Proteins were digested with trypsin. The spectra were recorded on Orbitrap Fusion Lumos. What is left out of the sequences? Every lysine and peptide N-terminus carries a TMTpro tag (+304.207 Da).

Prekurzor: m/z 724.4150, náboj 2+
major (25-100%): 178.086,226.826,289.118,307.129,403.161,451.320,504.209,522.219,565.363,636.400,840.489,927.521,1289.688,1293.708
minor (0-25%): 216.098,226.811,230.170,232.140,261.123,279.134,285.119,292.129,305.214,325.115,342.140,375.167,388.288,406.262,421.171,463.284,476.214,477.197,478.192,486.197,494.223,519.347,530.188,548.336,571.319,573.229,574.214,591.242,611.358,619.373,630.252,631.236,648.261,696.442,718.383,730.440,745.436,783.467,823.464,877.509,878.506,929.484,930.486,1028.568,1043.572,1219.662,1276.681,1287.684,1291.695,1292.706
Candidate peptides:
1. TLPNFPIEGR 90%
Mods: only the fixed ones
Chemical formula: C60[13C]7H107N15[15N]2O18
Theoretical neutral mass: 1446.8156 Da
Explained intensity: 7%
Precursor neutral mass: 1446.815 Da
Assignments: 232.140 y_2 +GR, 571.319 y_5 +PIE, 718.383 y_6 +F, 929.484 y_8 +PN, 406.262 b_1 +T, 519.347 b_2 +L, 730.440 b_4 +PN, 877.509 b_5 +F, 305.214 cleaved tag, 878.506 b_5 isotope